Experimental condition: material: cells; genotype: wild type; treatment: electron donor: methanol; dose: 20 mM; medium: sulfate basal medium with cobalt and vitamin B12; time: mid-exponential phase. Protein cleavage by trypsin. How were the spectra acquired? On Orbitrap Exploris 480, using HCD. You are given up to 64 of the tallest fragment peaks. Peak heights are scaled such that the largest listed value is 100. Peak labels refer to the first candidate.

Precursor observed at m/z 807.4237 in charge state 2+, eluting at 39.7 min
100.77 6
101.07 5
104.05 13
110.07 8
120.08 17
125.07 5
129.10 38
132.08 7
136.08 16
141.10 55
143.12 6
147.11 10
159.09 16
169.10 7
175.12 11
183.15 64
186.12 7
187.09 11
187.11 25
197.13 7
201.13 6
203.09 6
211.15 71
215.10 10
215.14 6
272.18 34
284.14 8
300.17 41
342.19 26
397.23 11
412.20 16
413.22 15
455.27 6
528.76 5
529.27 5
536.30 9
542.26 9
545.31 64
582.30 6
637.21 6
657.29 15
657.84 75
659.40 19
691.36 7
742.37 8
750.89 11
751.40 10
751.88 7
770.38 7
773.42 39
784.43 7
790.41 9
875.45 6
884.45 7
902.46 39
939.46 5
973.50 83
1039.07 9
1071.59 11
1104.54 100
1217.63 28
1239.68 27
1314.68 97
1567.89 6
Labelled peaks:
104.05	M immonium
141.10	int. PA-CO
159.09	W immonium
169.10	int. PA
175.12	y1
183.15	int. PL-CO
203.09	int. MA
211.15	int. PL
272.18	a2
284.14	int. WP
300.17	b2
342.19	int. PLM
397.23	b3
413.22	int. PLMA
542.26	int. PLMAE
545.31	y5
657.84	y12++
742.37	y13-NH3++
750.89	y13++
773.42	y7
884.45	y8-H2O
902.46	y8
973.50	y9
1104.54	y10
1217.63	y11
1314.68	y12
First choice: IWPLMAEDLPATTR (prob. 0.99)
Formula: C73H116N18O21S
Error: +2.8 ppm
Backbone bonds with an ion: 9 of 13
Protein: Glycolate oxidase iron-sulfur subunit (C3Y92_09505, A0A4P6HKI9)
Location: 273-286
Residues the ladder does not order: D8-L9, P10-T13